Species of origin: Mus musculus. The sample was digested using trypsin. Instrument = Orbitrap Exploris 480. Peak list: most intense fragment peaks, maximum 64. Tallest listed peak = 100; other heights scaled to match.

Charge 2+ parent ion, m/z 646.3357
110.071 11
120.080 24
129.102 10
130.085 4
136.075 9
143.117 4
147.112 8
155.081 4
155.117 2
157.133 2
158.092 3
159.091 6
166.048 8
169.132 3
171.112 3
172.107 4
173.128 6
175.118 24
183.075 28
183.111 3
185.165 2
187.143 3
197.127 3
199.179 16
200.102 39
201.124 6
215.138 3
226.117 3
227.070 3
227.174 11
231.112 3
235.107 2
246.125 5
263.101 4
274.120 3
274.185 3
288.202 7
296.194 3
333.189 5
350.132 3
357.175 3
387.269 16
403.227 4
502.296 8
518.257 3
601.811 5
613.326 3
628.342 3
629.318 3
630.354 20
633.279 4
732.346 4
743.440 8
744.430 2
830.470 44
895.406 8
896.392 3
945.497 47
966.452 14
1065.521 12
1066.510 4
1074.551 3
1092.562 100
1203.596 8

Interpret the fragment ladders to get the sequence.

Taking the precursor at m/z 646.3357 with its charge of 2+, we get a neutral mass of 1290.657 Da.

Take water plus a proton (19.018) as the start and read the y series from the C-terminus:
y1 175.118: +156.100 = R
y2 274.185: +99.067 = V
y3 387.269: +113.084 = L/I
y4 502.296: +115.027 = D
y5 630.354: +128.058 = Q
y6 743.440: +113.086 = L/I
y7 830.470: +87.030 = S
y8 945.497: +115.027 = D
y9 1092.562: +147.065 = F
Delta (MH+ - last y): 199.10 = a gap that fits A + Q (order open)

Result: (199.10 Da)FDSLQDLVR, incomplete where a mass is shown. Read L as L or I.

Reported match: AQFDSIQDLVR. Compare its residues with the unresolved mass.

199.10: AQ, 199.096 by calculation
Total: 1290.657 Da calculated, 1290.657 Da from the precursor.

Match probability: 99%
What each peak is:
120.080  Imm-F
158.092  y1-NH3+
172.107  a2+
173.128  internal-SI-CO
175.118  y1+
183.075  b2-NH3+
183.111  internal-SI-H2O
200.102  b2+
201.124  internal-SI
235.107  internal-FD-CO
263.101  internal-FD
274.185  y2+
350.132  internal-FDS
357.175  internal-IQD
387.269  y3+
502.296  y4+
601.811  y10-H2O++
613.326  y5-NH3+
630.354  y5+
743.440  y6+
830.470  y7+
945.497  y8+
1074.551  y9-H2O+
1092.562  y9+
1203.596  y10-NH3+